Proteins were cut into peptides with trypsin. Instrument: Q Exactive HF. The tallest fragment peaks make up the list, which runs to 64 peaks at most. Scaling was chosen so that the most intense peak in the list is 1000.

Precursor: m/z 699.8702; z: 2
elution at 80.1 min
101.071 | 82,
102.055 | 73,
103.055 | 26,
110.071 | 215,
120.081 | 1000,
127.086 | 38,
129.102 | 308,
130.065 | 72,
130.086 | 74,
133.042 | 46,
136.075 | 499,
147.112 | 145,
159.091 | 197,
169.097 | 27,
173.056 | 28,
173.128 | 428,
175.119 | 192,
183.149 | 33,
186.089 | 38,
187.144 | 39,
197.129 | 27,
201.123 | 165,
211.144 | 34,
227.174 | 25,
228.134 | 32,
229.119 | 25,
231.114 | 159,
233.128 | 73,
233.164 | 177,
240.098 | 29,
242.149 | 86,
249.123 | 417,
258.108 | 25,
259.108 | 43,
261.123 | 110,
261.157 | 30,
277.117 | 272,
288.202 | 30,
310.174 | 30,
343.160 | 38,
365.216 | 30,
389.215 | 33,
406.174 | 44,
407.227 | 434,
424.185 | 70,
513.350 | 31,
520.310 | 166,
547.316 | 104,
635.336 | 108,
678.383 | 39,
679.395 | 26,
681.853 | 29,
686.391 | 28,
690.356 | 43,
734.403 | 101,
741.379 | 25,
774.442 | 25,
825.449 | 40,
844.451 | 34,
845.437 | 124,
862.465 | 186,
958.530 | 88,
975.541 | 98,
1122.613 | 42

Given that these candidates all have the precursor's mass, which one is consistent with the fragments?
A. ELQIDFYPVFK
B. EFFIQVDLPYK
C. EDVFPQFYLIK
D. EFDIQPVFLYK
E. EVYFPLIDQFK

The answer is B. Matching b and y ions: 2 for A, 11 for B, 2 for C, 5 for D and 4 for E.

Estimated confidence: 99%
Peak labels: 101.07 immonium Q, 102.06 a1+, 120.08 immonium F, 129.10 y1-H2O+, 130.09 y1-NH3+, 136.08 immonium Y, 147.11 y1+, 183.15 internal-LP-CO, 201.12 internal-DL-CO, 211.14 internal-LP, 228.13 internal-QV, 229.12 internal-DL, 233.13 internal-PY-CO, 233.16 internal-FI-CO, 242.15 internal-IQ, 249.12 a2+, 259.11 b2-H2O+, 261.12 internal-PY, 261.16 internal-FI, 277.12 b2+, 310.17 y2+, 343.16 internal-QVD, 389.22 y3-H2O+, 406.17 b3-H2O+, 407.23 y3+, 424.19 b3+, 520.31 y4+, 635.34 y5+, 734.40 y6+, 844.45 y7-H2O+, 845.44 y7-NH3+, 862.47 y7+, 975.54 y8+, 1122.61 y9+